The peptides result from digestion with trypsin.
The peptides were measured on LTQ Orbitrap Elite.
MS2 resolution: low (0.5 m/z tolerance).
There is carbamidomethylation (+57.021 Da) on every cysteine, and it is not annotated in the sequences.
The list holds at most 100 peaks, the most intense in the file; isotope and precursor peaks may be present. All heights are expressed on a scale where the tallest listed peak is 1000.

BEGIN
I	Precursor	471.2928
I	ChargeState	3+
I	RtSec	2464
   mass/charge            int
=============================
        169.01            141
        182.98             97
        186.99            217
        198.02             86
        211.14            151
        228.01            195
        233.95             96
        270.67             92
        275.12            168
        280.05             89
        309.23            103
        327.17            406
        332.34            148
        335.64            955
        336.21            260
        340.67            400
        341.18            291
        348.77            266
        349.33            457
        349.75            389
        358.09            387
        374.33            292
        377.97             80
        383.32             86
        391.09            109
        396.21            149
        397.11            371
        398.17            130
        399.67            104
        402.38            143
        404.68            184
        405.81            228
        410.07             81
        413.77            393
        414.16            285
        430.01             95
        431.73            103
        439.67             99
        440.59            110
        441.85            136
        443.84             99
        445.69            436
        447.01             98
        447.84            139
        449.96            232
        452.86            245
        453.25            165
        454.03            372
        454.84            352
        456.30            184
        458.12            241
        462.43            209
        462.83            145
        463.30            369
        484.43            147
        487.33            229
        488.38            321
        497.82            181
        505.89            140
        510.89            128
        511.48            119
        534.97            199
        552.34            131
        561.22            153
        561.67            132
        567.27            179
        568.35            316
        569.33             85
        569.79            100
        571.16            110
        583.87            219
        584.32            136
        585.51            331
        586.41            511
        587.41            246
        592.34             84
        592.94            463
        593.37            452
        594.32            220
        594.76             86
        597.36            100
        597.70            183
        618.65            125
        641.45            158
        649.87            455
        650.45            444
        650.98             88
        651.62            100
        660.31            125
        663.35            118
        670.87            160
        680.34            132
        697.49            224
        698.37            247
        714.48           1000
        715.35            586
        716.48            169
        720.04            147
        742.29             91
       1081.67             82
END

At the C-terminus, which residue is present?
K (lysine).

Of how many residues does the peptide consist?
Its length is 13 residues.

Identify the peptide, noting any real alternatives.
LNKQTIQVIVGAK (0.99)

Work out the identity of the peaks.
211.14 is b2-NH3+, 275.12 is y3+, 349.75 is b6++, 358.09 is y7++, 374.33 is y4+, 413.77 is b7++, 463.30 is b8++, 484.43 is b4+, 487.33 is y5+, 585.51 is b5+, 586.41 is y6+, 587.41 is y6+ 13C, 592.94 is y11++, 649.87 is y12++, 698.37 is b6+, 714.48 is y7+, 715.35 is y7+ 13C

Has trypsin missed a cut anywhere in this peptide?
1, located after K3.